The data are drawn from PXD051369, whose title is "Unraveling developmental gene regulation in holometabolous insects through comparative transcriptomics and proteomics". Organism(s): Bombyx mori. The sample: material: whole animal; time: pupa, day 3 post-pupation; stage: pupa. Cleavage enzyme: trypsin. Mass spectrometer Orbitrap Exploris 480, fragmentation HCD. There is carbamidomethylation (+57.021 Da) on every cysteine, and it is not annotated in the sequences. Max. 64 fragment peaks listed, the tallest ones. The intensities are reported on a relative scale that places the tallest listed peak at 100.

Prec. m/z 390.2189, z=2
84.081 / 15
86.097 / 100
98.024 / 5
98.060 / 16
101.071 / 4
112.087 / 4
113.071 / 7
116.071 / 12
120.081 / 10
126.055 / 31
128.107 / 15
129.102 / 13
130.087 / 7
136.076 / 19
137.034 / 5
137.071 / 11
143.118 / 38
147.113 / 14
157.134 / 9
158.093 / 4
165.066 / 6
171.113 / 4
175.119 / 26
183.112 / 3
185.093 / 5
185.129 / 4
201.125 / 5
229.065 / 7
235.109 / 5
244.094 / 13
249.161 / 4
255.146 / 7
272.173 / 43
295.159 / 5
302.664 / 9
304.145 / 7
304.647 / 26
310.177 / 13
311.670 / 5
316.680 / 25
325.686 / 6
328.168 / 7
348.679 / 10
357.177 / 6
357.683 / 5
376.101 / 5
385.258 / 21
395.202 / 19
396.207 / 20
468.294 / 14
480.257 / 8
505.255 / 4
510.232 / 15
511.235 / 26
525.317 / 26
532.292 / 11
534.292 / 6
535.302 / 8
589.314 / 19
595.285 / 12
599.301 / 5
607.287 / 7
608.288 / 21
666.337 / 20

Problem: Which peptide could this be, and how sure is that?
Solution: IAGDIYK 95%

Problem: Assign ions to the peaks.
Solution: 147.11 y(1)+; 310.18 y(2)+; 185.13 b(2)+; 357.18 b(4)+; 129.10 y(1)-H2O+; 130.09 y(1)-NH3+; 157.13 a(2)+; 244.09 AGD internal; 84.08 Imm-K-NH3; 86.10 Imm-L/I; 136.08 Imm-Y

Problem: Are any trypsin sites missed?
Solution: No, none.

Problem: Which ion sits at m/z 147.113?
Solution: The ion at m/z 147.113 is y(1)+, corresponding to the last residue (K), charge 1+.

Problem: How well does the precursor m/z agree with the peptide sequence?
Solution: The mass error is +1.0 ppm, as the calculated m/z is 390.2185.